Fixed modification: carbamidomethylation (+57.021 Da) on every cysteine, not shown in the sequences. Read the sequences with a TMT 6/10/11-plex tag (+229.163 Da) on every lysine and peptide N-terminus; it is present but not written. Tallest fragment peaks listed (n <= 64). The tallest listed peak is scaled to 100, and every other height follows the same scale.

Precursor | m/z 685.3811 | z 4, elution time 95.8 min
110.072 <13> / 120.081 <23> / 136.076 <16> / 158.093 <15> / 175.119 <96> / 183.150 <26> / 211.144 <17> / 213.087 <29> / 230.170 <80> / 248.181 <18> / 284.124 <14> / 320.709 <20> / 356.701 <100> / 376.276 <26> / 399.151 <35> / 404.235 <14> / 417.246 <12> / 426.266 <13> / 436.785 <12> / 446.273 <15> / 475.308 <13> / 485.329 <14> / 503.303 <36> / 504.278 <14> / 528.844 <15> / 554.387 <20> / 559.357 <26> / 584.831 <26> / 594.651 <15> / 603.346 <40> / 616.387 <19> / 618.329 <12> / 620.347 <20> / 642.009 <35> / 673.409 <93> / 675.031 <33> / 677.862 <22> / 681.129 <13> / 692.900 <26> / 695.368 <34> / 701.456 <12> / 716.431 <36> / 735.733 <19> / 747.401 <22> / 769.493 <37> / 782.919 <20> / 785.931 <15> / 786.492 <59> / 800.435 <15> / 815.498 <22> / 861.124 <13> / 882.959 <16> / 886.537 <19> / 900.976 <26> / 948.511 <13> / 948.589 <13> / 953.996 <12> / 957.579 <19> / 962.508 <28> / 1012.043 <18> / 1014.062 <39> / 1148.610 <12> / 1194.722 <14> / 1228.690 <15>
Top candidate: GRPGDLLTEADRAAEAAVLSVLER (0.99)
Chemical formula: C114[13C]4H201N34[15N]O39; Theoretical neutral mass: 2737.4925 Da; Precursor mass error: +1.0 ppm; Protein match: Inositol-1-monophosphatase (Synpcc7942_2582, Q31K07); Position in protein: 41-64
Fragment assignments: b5(2+) at 356.701, y1 at 175.119, tag ion at 230.170, y5 at 603.346, y19(2+) at 1014.062, y6 at 716.431, b17(3+) at 642.009, b5-NH3 at 695.368, b18(3+) at 675.031, b17(2+) at 962.508, y17(2+) at 900.976, y13(2+) at 692.900, b9(2+) at 584.831, b12-NH3(2+) at 747.401, b11(2+) at 677.862, y7 at 815.498, b13-NH3(2+) at 782.919, b10(2+) at 620.347, y9 at 957.579, y8 at 886.537, b18(2+) at 1012.043, b15-NH3(2+) at 882.959, y1-NH3 at 158.093, b15(3+) at 594.651, y12 at 1228.690, y15(2+) at 785.931, b12(3+) at 504.278, b6-H2O(2+) at 404.235, b2-NH3 at 426.266, parent-NH3(4+) at 681.129, y18-H2O(2+) at 948.511, y3 at 417.246, b17-NH3(2+) at 953.996, b16(3+) at 618.329, y22(2+) at 1148.610
Another precursor seems to contribute: SSVIGLIGTAPDADPVKFPLNTPILIASR (5+, m/z 685.00): y4 at 446.273, b3 at 503.303, y5 at 559.357, b4 at 616.387, b5 at 673.409, y7 at 769.493, b6 at 786.492, y11 at 1194.722

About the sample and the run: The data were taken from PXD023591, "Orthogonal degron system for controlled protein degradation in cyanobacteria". Source organism: Synechococcus elongatus PCC 7942 = FACHB-805. The sample: strain: PCC 7942; method: TMT labelling, nanoLC-MS/MS Q Exactive HF-X, HCD DDA; mixed conditions: uninduced, 2 h induced, 4 h induced degron system (3 replicates each). Peptides were generated by digestion with trypsin.